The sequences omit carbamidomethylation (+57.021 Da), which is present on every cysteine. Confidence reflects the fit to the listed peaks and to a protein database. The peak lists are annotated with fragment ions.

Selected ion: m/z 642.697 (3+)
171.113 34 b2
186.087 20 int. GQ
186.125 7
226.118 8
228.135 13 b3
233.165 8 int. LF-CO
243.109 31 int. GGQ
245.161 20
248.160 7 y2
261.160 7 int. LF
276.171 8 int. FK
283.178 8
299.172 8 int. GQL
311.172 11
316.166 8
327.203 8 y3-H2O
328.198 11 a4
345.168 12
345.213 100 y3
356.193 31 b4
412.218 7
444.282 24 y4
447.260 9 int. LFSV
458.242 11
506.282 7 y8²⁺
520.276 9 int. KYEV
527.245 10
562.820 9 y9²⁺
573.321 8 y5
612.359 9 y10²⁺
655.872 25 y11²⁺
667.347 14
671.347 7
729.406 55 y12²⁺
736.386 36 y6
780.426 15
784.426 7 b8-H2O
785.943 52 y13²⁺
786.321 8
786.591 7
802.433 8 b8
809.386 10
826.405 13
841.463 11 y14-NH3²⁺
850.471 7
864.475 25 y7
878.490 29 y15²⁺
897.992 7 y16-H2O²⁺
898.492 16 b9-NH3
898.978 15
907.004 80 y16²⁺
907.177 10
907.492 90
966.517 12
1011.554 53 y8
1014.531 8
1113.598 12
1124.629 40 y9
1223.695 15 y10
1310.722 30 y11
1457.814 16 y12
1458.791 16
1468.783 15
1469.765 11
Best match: LGGQLFSVIFKYEVPTK (prob. 99%)
Calculated monoisotopic mass: 1925.0662 Da
Explained intensity: 70%
Cleavages seen: 15 of 16
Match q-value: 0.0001
From protein: 4'-phosphopantetheine phosphatase (Pank4, Q80YV4)
Protein positions: 804-820
Protein's organism: Mus musculus
Order taken from the database: T16-K17

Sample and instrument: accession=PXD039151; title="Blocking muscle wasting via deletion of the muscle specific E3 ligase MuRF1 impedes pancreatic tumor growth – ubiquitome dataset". The sample analysed here came from Mus musculus. Tibialis anterior muscles pooled per group (3-6 mice), proteins extracted and trypsin digested, diGly (K-ε-GG) peptides enriched with the PTMScan Ubiquitin Remnant Motif kit, LC-MS/MS on Orbitrap Fusion Lumos. The sample: material: tibialis anterior muscle (pooled); extract: diGly (K-ε-GG) ubiquitin remnant peptide enrichment. For digestion, trypsin was used. The fragmentation method was HCD, and the measurements were made on Orbitrap Fusion Lumos.